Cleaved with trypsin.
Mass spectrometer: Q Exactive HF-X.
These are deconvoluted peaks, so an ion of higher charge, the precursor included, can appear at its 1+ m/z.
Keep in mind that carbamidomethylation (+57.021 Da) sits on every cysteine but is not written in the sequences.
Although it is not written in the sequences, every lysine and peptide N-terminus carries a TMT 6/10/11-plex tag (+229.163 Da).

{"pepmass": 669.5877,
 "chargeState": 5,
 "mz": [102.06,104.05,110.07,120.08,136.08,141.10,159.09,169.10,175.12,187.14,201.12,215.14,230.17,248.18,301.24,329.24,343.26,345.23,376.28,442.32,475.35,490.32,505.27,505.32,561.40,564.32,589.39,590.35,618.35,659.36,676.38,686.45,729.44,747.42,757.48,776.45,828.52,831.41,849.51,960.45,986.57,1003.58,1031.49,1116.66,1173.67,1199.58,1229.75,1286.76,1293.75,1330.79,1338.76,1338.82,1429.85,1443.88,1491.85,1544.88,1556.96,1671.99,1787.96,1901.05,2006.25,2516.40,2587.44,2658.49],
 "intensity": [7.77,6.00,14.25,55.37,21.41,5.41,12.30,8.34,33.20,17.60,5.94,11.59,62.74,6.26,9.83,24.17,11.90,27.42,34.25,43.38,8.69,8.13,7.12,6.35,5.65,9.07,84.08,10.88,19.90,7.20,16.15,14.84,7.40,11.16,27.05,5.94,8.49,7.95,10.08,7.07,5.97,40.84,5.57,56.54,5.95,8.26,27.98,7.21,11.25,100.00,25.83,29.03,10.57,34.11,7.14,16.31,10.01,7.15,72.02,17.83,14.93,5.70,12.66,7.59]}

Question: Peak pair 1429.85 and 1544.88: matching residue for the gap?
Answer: That is a gap of 115.03, so it matches aspartate (D) (residue mass 115.03).

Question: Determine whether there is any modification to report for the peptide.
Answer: None.

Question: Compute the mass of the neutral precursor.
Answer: The neutral mass is 3342.902 Da, from (m/z − 1.00728) × 5.

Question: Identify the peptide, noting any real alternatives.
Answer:
#1 VIFPAAEDKDQDLITIIGKEDAVR 0.99

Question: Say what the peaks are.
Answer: y1 175.12, y3 345.23, y7 1003.58, y8 1116.66, y9 1229.75, y10 1330.79, y11 1443.88, y12 1556.96, y13 1671.99, y18 2516.40, y19 2587.44, y20 2658.49, b1 329.24, b2 442.32, b3 589.39, b4 686.45, b5 757.48, b6 828.52, b9 1429.85, b10 1544.88, b12 1787.96, b13 1901.05, b21-17^2 1491.85, a1 301.24, a3 561.40, int. PA-28 141.10, int. PA 169.10, int. IT-28 187.14, int. IT 215.14, int. GKED 659.36, imm E 102.06, imm F 120.08, whole tag 230.17